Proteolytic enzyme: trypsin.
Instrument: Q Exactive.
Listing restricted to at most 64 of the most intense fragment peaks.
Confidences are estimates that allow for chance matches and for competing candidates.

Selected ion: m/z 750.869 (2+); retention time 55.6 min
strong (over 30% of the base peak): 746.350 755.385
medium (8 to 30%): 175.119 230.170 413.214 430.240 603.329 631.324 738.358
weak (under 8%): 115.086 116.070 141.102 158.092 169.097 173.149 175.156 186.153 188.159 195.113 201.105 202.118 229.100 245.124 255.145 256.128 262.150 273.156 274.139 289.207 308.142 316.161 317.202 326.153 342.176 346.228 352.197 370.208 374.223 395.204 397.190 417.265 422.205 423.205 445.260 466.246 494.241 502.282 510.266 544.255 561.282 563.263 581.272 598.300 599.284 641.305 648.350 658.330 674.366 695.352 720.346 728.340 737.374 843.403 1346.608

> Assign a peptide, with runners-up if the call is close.
(+229.16)-SGAGEDPPMPASR
Chance of being right: 0.99
Competing matches: none

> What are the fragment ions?
y7 at 755.385; b6 at 746.350; whole tag at 230.170; y7-NH3 at 738.358; b5 at 631.324; y4-NH3 at 413.214; y1 at 175.119; a5 at 603.329; y4 at 430.240; y7-H2O at 737.374; b1 at 317.202; b3 at 445.260; b2 at 374.223; a3 at 417.265; b4 at 502.282; int(PPM) at 326.153; y6 at 658.330; int(PA) at 169.097; a1 at 289.207; int(PAS) at 256.128; b6-H2O at 728.340; int(PPMPAS) at 581.272; y2-NH3 at 245.124; y1-NH3 at 158.092; int(PA-CO) at 141.102; b7 at 843.403; int(PPMPA) at 494.241; int(PP) at 195.113; y5 at 561.282; int(PPMP) at 423.205; int(PM) at 229.100; y6-NH3 at 641.305; a2 at 346.228; y2 at 262.150; y3-NH3 at 316.161; int(PMPA) at 397.190; int(PM-CO) at 201.105; y5-NH3 at 544.255

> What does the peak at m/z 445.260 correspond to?
The m/z 445.260 peak is b3, meaning the first 3 residues (SGA), charge 1+.

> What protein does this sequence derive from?
Transforming acidic coiled-coil-containing protein 3 (TACC3, Q9Y6A5), residues 388 to 400.

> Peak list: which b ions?
b1, b2, b3, b4, b5, b6 and b7.